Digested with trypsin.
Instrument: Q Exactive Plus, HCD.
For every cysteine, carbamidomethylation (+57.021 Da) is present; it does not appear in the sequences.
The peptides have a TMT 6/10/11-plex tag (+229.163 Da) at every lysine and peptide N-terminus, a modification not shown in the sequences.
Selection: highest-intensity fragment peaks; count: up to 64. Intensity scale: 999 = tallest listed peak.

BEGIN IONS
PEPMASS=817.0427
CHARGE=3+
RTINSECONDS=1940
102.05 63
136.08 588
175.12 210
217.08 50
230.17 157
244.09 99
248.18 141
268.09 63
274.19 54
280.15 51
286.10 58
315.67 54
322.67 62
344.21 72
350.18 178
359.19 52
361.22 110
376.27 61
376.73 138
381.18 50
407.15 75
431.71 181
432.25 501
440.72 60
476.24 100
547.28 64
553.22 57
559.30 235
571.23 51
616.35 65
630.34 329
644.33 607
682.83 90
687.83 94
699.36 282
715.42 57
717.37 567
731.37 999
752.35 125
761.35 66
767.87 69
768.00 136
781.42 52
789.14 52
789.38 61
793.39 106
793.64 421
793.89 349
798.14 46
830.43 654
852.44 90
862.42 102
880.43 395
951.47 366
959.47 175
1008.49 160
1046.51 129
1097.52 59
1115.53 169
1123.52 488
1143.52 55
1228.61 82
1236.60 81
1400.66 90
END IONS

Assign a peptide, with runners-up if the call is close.
NSQASYAGDLS(ph)SEVSPDASVR
Est. probability: 95%
Lower-ranked matches: nothing close

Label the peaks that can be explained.
y7 731.37; y8 830.43; y6 644.33; Y immonium 136.08; b5 717.37; y4 432.25; b9 1123.52; b6 880.43; b7 951.47; b4 630.34; b5-H2O 699.36; b3 559.30; y1 175.12; y9 959.47; y11-H3PO4 1115.53; b8 1008.49; intact tag 230.17; y10 1046.51; y3 361.22; b6-H2O 862.42; int AGD 244.09; y14-H3PO4 1400.66; a6 852.44; y12-H3PO4 1228.61; b10 1236.60; int YAGD 407.15; b1 344.21; y5 547.28; E immonium 102.05; y6++ 322.67; y2 274.19; int SE 217.08

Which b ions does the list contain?
b1, b3, b4, b5, b6, b7, b8, b9 and b10.

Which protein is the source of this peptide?
Vitellogenin 4 precursor (vtg4, A0A8M1NAN4), residues 941 to 961; number of other genes with the same peptide: 1.